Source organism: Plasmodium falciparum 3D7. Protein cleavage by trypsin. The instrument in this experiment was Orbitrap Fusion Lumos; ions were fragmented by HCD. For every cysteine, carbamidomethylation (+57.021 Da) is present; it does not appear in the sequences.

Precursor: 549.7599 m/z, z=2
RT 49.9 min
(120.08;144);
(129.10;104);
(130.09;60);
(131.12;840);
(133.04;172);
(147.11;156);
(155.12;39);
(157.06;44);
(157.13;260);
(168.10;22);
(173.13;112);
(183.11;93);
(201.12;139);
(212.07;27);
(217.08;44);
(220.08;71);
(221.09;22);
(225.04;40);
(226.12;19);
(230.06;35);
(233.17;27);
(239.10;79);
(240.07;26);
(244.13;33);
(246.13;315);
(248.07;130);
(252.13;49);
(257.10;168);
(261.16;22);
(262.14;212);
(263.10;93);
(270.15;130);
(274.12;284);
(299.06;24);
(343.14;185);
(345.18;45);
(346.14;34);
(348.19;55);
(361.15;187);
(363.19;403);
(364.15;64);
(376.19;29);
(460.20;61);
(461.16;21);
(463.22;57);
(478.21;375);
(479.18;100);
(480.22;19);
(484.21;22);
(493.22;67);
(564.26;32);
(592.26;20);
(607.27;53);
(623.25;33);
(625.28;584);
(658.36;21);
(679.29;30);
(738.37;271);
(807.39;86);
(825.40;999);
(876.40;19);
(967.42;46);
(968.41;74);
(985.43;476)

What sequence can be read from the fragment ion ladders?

Neutral mass 1097.505 Da (precursor m/z 549.7599, 2+).

Start at 19.018 (water plus a proton) and follow the y series from the C-terminus:
y1 147.11: +128.09 = K
y2 262.14: +115.03 = D
y3 363.19: +101.05 = T
y4 478.21: +115.02 = D
y5 625.28: +147.07 = F
y6 738.37: +113.09 = L/I
y7 825.40: +87.03 = S
y8 985.43: +160.03 = C(+57.02)
Gap from the last y ion to MH+: 113.08 = L/I

b ladder as read from the N-terminus, with a proton (1.007) as the base:
b2 274.12: +273.11 = a mass that would fit C(+57.02) + L/I, or S + W
b3 361.15: +87.03 = S

Peptide matched to the spectrum: LCSLFDTDK, computed mass 1097.506 Da. The mass differences alone cannot distinguish L from I.

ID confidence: high
Assignments: 120.08 immonium F, 129.10 y1-18, 130.09 y1-17, 133.04 immonium C(cam), 147.11 y1, 173.13 internal SL-28, 183.11 internal SL-18, 201.12 internal SL, 217.08 internal DT, 220.08 internal CS-28, 230.06 internal CS-18, 233.17 internal LF-28, 244.13 y2-18, 246.13 a2, 248.07 internal CS, 261.16 internal LF, 262.14 y2, 263.10 internal FD, 274.12 b2, 343.14 b3-18, 345.18 y3-18, 346.14 internal FDT-18, 348.19 internal SLF, 361.15 b3, 363.19 y3, 364.15 internal FDT, 376.19 internal LFD, 460.20 y4-18, 463.22 internal SLFD, 478.21 y4, 479.18 internal FDTD, 493.22 y8^2+, 607.27 y5-18, 625.28 y5, 738.37 y6, 807.39 y7-18, 825.40 y7, 967.42 y8-18, 968.41 y8-17, 985.43 y8